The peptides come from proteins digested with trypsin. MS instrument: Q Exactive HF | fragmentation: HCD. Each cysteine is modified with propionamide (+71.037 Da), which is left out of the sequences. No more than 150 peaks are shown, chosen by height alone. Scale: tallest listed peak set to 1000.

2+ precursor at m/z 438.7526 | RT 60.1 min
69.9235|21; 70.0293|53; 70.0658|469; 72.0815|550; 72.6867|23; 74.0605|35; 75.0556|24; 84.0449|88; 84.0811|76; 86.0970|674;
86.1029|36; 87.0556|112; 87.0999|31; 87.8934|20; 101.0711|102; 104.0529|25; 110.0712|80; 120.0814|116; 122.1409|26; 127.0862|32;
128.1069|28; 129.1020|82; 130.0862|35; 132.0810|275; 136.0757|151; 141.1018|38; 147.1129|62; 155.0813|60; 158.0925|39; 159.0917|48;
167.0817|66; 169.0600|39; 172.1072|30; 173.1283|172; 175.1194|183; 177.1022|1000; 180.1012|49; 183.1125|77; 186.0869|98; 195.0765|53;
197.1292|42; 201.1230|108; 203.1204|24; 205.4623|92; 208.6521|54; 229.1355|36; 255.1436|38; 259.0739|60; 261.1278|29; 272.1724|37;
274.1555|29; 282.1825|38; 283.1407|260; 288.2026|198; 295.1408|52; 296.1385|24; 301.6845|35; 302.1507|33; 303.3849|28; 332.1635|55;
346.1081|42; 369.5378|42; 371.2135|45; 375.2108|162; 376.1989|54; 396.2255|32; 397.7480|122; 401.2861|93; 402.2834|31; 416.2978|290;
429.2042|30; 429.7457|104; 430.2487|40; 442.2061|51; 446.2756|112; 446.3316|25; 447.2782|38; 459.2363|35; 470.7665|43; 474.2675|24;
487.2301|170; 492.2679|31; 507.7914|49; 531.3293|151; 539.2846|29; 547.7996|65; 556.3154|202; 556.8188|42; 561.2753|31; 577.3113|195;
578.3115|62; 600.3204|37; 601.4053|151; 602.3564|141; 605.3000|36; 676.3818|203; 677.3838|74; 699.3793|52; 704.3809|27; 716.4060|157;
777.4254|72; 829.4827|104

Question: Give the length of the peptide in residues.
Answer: Length: 8 residues.

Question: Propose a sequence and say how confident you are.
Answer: VTVMASLR
Chance of being right: 99%
Other candidates: n/a

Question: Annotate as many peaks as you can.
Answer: [(72.08, "immonium V"), (74.06, "immonium T"), (86.10, "immonium L/I"), (87.10, "immonium L/I 13C"), (104.05, "immonium M"), (158.09, "y1-NH3"), (173.13, "a2"), (175.12, "y1"), (183.11, "b2-H2O"), (201.12, "b2"), (282.18, "b3-H2O"), (288.20, "y2"), (302.15, "internal VMA"), (332.16, "internal TVM"), (429.75, "parent-H2O(2+)"), (430.25, "parent-H2O(2+) 13C"), (446.28, "y4"), (447.28, "y4 13C"), (577.31, "y5"), (578.31, "y5 13C"), (676.38, "y6"), (677.38, "y6 13C"), (777.43, "y7")]

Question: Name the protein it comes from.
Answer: DNA-dependent protein kinase catalytic subunit (PRKDC, P78527), residues 3726 to 3733.

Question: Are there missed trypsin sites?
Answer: None present.

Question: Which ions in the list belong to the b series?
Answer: b2.

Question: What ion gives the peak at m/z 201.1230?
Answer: The ion at m/z 201.1230 is b2, corresponding to the first 2 residues (VT), charge 1+.